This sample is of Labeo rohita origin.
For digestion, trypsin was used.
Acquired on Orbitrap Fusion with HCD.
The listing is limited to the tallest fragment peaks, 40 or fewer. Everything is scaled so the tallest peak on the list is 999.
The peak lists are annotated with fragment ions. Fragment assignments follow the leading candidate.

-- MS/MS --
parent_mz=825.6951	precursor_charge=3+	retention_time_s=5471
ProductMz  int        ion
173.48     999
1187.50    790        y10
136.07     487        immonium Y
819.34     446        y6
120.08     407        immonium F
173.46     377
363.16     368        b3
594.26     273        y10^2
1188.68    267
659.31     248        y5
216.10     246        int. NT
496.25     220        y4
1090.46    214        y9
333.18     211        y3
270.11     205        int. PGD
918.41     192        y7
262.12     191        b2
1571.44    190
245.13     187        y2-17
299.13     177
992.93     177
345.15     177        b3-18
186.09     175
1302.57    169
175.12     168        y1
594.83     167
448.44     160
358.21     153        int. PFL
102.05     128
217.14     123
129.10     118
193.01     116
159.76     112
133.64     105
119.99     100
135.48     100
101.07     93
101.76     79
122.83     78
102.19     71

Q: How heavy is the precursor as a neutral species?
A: With 1.00728 as the proton mass, (m/z − 1.00728) × 3 = 2474.063 Da.

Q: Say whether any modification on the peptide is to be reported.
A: Yes, namely carbamidomethylation on C9 and carbamidomethylation on C15.

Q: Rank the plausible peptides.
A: FNTMPFLYC[Carbamidomethyl]NPGDVC[Carbamidomethyl]YYASR
Certainty: confident

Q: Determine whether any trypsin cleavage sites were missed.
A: Count: 0.

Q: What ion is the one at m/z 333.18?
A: Assignment for m/z 333.18: y3, i.e. the last 3 residues (ASR), charge 1+.

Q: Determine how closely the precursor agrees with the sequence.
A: theoretical_mz=825.6904; error=+5.7 ppm.